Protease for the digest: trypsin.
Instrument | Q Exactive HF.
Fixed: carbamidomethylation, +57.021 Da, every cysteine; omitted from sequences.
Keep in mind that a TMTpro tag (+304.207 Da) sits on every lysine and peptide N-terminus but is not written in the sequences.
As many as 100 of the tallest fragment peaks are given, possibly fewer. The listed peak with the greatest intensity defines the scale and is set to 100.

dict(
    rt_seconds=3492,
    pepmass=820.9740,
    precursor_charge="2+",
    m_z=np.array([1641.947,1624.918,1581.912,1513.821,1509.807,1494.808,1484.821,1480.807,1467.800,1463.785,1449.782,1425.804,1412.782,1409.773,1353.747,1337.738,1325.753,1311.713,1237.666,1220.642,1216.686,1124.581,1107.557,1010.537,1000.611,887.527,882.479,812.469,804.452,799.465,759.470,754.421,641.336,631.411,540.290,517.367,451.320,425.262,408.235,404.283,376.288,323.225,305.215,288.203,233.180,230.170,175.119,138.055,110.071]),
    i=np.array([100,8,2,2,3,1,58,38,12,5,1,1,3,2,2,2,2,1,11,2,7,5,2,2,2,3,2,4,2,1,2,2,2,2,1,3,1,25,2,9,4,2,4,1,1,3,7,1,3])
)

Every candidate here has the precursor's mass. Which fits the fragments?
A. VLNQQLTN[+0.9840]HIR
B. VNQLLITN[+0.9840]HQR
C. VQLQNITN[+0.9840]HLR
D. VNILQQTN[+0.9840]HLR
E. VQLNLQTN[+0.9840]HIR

A, which is VLNQQLTN[+0.9840]HIR.

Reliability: 99%
Peak labels: 110.071 Imm-H, 175.119 y1, 288.203 y2, 305.215 cleaved tag, 376.288 a1, 404.283 b1, 408.235 y3-NH3, 425.262 y3, 517.367 b2, 540.290 y4, 631.411 b3, 641.336 y5, 754.421 y6, 759.470 b4, 882.479 y7, 887.527 b5, 1000.611 b6, 1010.537 y8, 1107.557 y9-NH3, 1124.581 y9, 1216.686 b8, 1220.642 y10-NH3, 1237.666 y10, 1325.753 a9, 1353.747 b9